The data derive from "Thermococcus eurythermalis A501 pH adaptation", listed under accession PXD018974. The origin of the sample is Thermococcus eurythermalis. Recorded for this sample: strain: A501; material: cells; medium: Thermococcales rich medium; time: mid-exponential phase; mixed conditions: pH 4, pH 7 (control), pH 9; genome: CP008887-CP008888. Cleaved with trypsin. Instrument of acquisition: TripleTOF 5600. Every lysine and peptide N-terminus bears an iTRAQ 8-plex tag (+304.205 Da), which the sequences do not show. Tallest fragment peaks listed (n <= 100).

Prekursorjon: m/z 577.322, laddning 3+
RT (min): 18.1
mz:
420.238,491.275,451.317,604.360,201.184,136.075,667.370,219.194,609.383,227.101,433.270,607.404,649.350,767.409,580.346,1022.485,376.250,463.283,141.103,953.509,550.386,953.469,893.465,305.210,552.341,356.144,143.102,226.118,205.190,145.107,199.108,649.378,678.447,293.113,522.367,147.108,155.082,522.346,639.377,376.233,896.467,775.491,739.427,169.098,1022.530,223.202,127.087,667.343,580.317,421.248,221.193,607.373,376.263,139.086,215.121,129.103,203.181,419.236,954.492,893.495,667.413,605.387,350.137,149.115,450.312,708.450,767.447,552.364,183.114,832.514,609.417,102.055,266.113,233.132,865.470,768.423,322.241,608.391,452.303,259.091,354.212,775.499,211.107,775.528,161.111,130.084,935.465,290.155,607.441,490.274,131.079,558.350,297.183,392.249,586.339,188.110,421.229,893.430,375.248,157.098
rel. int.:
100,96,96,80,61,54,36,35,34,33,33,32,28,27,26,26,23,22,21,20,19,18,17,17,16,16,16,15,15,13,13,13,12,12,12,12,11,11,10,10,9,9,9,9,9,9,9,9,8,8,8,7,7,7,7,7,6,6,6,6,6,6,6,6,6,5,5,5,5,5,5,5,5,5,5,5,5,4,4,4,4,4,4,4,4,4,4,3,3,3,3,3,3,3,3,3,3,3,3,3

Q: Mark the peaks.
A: y1 +K 451.317; y3 +SA 609.383; y4 +V 708.450; y9^2 649.350; b1 +A 376.250; b2 +G 433.270; b3 +F 580.346; b4 +S 667.370; b6 +PE 893.465; a3 552.341; a4 639.377; prec^2 865.470; PEE internal 356.144; immonium E 102.055; intact tag 305.210

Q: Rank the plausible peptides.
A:
#1 AGFSPEEVSAK (confidence 99%)
Likely also present: DAIYEGPAGVK [z=3] - b2 491.275; y2 550.386; b3 604.360; y3 607.404; y4 678.447; y5 775.499; y6 832.514; b5 896.467